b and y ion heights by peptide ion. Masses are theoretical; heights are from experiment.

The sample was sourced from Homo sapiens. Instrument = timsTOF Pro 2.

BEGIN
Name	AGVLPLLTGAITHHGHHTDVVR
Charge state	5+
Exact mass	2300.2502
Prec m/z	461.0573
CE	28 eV
# Mass	Relative	Ion
341.218	27.64	b4
373.256	64.45	y3
438.271	60.55	b5
460.738	14.48	y8++
529.268	100.00	y9++
589.330	57.91	y5
597.797	65.77	y10++
648.321	69.73	y11++
726.389	59.23	y6
740.382	52.64	y13++
920.470	13.16	y8
1057.529	13.16	y9
END

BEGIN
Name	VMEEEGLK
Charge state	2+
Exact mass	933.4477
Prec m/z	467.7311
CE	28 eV
# Mass	Relative	Ion
231.116	20.28	b2
317.218	36.35	y3
446.261	28.66	y4
575.304	35.67	y5
704.346	100.00	y6
835.387	80.42	y7
END

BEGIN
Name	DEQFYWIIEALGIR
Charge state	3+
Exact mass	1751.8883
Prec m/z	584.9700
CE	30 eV
# Mass	Relative	Ion
345.224	25.59	y3
373.135	37.21	b3
458.309	60.45	y4
520.204	79.05	b4
529.346	100.00	y5
658.388	83.74	y6
771.472	60.45	y7
END